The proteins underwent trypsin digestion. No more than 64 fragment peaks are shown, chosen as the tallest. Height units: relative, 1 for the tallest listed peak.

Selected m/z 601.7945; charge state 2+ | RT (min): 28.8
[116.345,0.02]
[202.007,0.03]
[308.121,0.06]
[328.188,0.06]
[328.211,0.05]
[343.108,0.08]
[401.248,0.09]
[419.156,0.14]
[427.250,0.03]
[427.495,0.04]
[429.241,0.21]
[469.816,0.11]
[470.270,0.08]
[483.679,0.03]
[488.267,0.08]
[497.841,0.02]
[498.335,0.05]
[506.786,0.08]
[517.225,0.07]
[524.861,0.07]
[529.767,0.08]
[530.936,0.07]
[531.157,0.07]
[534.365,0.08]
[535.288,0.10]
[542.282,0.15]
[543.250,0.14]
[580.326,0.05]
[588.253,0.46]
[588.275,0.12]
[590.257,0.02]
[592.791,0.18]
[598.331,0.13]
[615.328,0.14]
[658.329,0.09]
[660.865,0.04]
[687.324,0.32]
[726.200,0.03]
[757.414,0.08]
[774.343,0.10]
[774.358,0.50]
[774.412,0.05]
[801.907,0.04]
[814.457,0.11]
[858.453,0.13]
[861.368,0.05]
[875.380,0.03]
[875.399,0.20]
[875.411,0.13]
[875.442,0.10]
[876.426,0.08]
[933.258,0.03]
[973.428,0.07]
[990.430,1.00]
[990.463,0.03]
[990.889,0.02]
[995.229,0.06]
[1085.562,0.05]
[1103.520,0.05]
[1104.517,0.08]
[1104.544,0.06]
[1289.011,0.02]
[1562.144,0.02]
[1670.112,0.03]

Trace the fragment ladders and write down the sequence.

The precursor at m/z 601.7945 with charge 2+ has a neutral mass of 1201.574 Da.

y series, reading in from the C-terminus, initial value water plus a proton (19.018):
y ion 517.225: +498.207 = a gap, not read here
y ion 588.253: +71.028 = A
y ion 687.324: +99.071 = V
y ion 774.358: +87.034 = S
y ion 875.399: +101.041 = T
y ion 990.430: +115.031 = D
y ion 1103.520: +113.090 = L/I
Last y ion to whole peptide (MH+): 99.06 = V

b ions, from the N-terminus, starting at a proton (1.007):
b ion 328.188: +327.181 = a gap, not read here
b ion 429.241: +101.053 = T
b ion 615.328: +186.087 = a gap consistent with W, or S + V

Result: VLDTSVA<gap 498.207>, incomplete where a mass is shown. Leu and Ile weigh the same, so both are written L.

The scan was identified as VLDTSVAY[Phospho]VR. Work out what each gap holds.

Y[Phospho]VR accounts for the 498.207 gap (calc. 498.199).
Peptide mass: 1201.574 Da (calculated).

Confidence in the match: confident
Ion assignments: y3+ +Y[Phospho]VR (517.23), y4+ +A (588.25), y5+ +V (687.32), y6+ +S (774.36), y7+ +T (875.40), y8+ +D (990.43), y9+ +L (1103.52), b3+ +VLD (328.19), b4+ +T (429.24), b6+ +SV (615.33), y9-H2O++ (543.25), prec-H2O++ (592.79), int. Y[Phospho]V (343.11)